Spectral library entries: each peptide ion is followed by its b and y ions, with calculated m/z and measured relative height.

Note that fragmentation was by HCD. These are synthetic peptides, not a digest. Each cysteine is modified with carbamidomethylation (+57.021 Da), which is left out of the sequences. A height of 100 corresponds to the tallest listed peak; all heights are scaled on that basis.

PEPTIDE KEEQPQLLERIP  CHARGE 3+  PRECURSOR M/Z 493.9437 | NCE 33
116.071: 49 <y1> | 229.155: 4 <y2> | 258.145: 5 <b2> | 306.653: 6 <b5++>
314.195: 6 <y5++> | 370.682: 5 <b6++> | 385.256: 17 <y3> | 387.187: 6 <b3>
427.224: 2 <b7++> | 483.293: 4 <y8++> | 514.298: 71 <y4> | 515.246: 46 <b4>
612.299: 10 <b5> | 626.338: 9 <b10++> | 627.382: 100 <y5> | 740.357: 18 <b6>
740.466: 63 <y6> | 853.441: 8 <b7> | 868.525: 5 <y7> | 965.578: 1 <y8>

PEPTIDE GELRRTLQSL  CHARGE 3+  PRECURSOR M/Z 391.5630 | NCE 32
132.102: 66 <y1> | 187.071: 16 <b2> | 219.134: 23 <y2> | 306.682: 10 <b5++>
357.206: 32 <b6++> | 413.748: 58 <b7++> | 477.778: 100 <b8++> | 493.809: 5 <y8++>
521.294: 26 <b9++> | 558.330: 3 <y9++> | 826.489: 7 <b7>

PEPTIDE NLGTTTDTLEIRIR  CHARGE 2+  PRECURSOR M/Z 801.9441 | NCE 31
175.119: 52 <y1> | 228.134: 53 <b2> | 288.203: 8 <y2> | 450.785: 100 <y7++>
557.388: 38 <y4> | 609.346: 6 <y10++> | 688.381: 38 <y12++> | 703.326: 11 <b7>
744.923: 20 <y13++> | 900.562: 50 <y7> | 1015.589: 10 <y8> | 1046.500: 8 <b10>
1116.637: 8 <y9> | 1217.685: 9 <y10> | 1315.685: 7 <b12> | 1375.754: 18 <y12>

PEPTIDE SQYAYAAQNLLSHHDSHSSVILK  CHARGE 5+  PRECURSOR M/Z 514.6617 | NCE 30
147.113: 97 <y1> | 216.098: 100 <b2> | 260.197: 96 <y2> | 379.161: 61 <b3>
435.756: 49 <y8++> | 449.565: 14 <y12+++> | 487.260: 45 <y13+++> | 493.269: 14 <y9++>
524.955: 27 <y14+++> | 561.799: 35 <y10++> | 562.969: 57 <y15+++> | 605.655: 13 <y16+++>
613.262: 56 <b5> | 629.334: 52 <y17+++> | 630.328: 49 <y11++> | 646.413: 25 <y6>
653.013: 29 <y18+++> | 673.844: 97 <y12++> | 684.299: 53 <b6> | 707.368: 13 <y19+++>
730.386: 98 <y13++> | 755.336: 16 <b7> | 786.928: 32 <y14++> | 843.950: 44 <y15++>
985.531: 17 <y9> | 1122.590: 13 <y10>

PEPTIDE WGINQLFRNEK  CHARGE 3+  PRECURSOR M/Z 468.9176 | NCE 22
147.113: 2 <y1> | 244.108: 6 <b2> | 273.653: 1 <y4++> | 276.155: 1 <y2>
347.188: 1 <y5++> | 357.192: 1 <b3> | 390.198: 1 <y3> | 403.730: 1 <y6++>
467.759: 2 <y7++> | 471.235: 1 <b4> | 508.277: 1 <b8++> | 524.780: 18 <y8++>
546.299: 1 <y4> | 565.299: 1 <b9++> | 581.322: 20 <y9++> | 599.294: 1 <b5>
609.833: 100 <y10++> | 629.820: 2 <b10++> | 693.368: 2 <y5> | 806.452: 1 <y6>

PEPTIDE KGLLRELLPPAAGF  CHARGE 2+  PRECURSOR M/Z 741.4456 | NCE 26
166.086: 4 <y1> | 186.124: 1 <b2> | 223.108: 4 <y2> | 294.145: 3 <y3>
299.208: 1 <b3> | 365.182: 1 <y4> | 462.235: 8 <y5> | 462.305: 1 <b8++>
510.832: 13 <b9++> | 559.287: 100 <y6> | 568.393: 1 <b5> | 594.877: 30 <b11++>
630.395: 53 <b12++> | 658.906: 28 <b13++> | 672.372: 3 <y7> | 677.398: 1 <y13++>
697.436: 1 <b6> | 810.520: 4 <b7> | 923.604: 70 <b8> | 1020.656: 4 <b9>
1070.599: 1 <y10> | 1183.683: 1 <y11> | 1188.746: 4 <b11> | 1259.783: 1 <b12>
1316.805: 1 <b13> | 1353.789: 1 <y13>

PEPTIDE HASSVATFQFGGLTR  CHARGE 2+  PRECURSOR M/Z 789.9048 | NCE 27
175.119: 5 <y1> | 209.103: 100 <b2> | 276.167: 2 <y2> | 296.135: 14 <b3>
383.167: 7 <b4> | 446.272: 2 <y4> | 465.227: 2 <b9++> | 482.236: 18 <b5>
503.294: 8 <y5> | 553.273: 15 <b6> | 650.362: 8 <y6> | 654.321: 6 <b7>
721.375: 2 <y14++> | 778.421: 12 <y7> | 801.389: 4 <b8> | 925.489: 13 <y8>
929.448: 4 <b9> | 1026.537: 23 <y9> | 1076.516: 3 <b10> | 1097.574: 44 <y10>
1133.537: 1 <b11> | 1190.559: 1 <b12> | 1196.642: 9 <y11> | 1283.674: 17 <y12>
1303.643: 1 <b13> | 1370.706: 69 <y13> | 1404.691: 1 <b14> | 1441.743: 19 <y14>

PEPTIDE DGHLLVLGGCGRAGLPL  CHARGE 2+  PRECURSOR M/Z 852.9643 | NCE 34
132.102: 6 <y1> | 229.155: 28 <y2> | 310.115: 100 <b3> | 423.199: 65 <b4>
536.283: 50 <b5> | 635.351: 26 <b6> | 682.349: 5 <b14++> | 748.435: 4 <b7>
843.451: 7 <y8> | 900.472: 10 <y9> | 957.493: 54 <y10> | 1070.578: 52 <y11>
1169.646: 37 <y12> | 1282.730: 23 <y13> | 1395.814: 8 <y14>

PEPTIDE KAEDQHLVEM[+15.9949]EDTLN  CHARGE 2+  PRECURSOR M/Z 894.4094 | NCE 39
133.061: 67 <y1> | 200.139: 14 <b2> | 246.145: 34 <y2> | 329.182: 21 <b3>
411.709: 49 <b7++> | 444.209: 43 <b4> | 461.243: 39 <b8++> | 525.764: 47 <b9++>
572.267: 22 <b5> | 599.282: 29 <b10++> | 663.803: 7 <b11++> | 709.326: 97 <b6>
721.317: 8 <b12++> | 822.410: 100 <b7> | 921.479: 63 <b8> | 1050.521: 27 <b9>

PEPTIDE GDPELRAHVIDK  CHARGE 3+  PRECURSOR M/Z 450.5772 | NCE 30
147.113: 21 <y1> | 173.056: 24 <b2> | 237.650: 1 <y4++> | 262.140: 33 <y2>
270.108: 1 <b3> | 306.179: 1 <y5++> | 341.698: 1 <y6++> | 375.224: 17 <y3>
399.151: 1 <b4> | 419.748: 2 <y7++> | 438.720: 2 <b8++> | 474.292: 8 <y4>
476.290: 36 <y8++> | 488.254: 1 <b9++> | 540.812: 44 <y9++> | 589.338: 100 <y10++>
602.309: 1 <b11++> | 611.351: 2 <y5> | 682.388: 1 <y6> | 838.489: 1 <y7>
876.432: 1 <b8> | 951.573: 2 <y8> | 1080.616: 1 <y9>

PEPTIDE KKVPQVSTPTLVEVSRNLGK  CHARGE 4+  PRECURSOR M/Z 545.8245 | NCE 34
129.102: 100 <b2++> | 147.113: 23 <y1> | 159.113: 2 <y3++> | 204.134: 5 <y2>
216.134: 2 <y4++> | 257.197: 1 <b2> | 291.192: 1 <b5++> | 294.185: 4 <y5++>
317.218: 2 <y3> | 340.726: 1 <b6++> | 356.266: 2 <b3> | 384.242: 1 <b7++>
387.235: 4 <y7++> | 434.766: 2 <b8++> | 438.258: 12 <y12+++> | 451.756: 2 <y8++>
501.291: 5 <y9++> | 557.833: 7 <y10++> | 581.377: 3 <b5> | 587.362: 2 <y5>
608.356: 10 <y11++> | 609.011: 1 <y17+++> | 656.883: 48 <y12++> | 674.394: 7 <y6>
707.407: 4 <y13++> | 750.923: 4 <y14++> | 773.463: 5 <y7> | 800.457: 3 <y15++>
902.505: 10 <y8> | 1001.574: 7 <y9> | 1114.658: 3 <y10> | 1312.758: 2 <y12>

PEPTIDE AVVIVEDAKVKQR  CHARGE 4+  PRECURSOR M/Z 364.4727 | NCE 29
171.113: 23 <b2> | 175.119: 10 <y1> | 216.140: 1 <y3++> | 243.829: 2 <y6+++>
265.674: 1 <y4++> | 270.181: 18 <b3> | 282.171: 1 <y7+++> | 303.178: 6 <y2>
329.722: 7 <y5++> | 358.208: 2 <y9+++> | 365.240: 32 <y6++> | 383.265: 5 <b4>
395.903: 2 <y10+++> | 422.754: 31 <y7++> | 431.272: 17 <y3> | 482.334: 1 <b5>
487.275: 53 <y8++> | 530.341: 24 <y4> | 536.809: 100 <y9++> | 593.351: 27 <y10++>
642.885: 2 <y11++> | 658.436: 7 <y5> | 729.473: 5 <y6> | 844.500: 9 <y7>
973.543: 5 <y8> | 1072.611: 1 <y9>

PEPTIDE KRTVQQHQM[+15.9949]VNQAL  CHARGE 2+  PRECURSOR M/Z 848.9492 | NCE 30
445.241: 9 <y4> | 485.319: 10 <b4> | 577.298: 24 <b9++> | 613.378: 14 <b5>
626.833: 22 <b10++> | 683.854: 48 <b11++> | 741.437: 20 <b6> | 747.883: 83 <b12++>
783.402: 100 <b13++> | 784.902: 11 <y13++> | 878.495: 27 <b7> | 1006.554: 23 <b8>
1252.658: 8 <b10>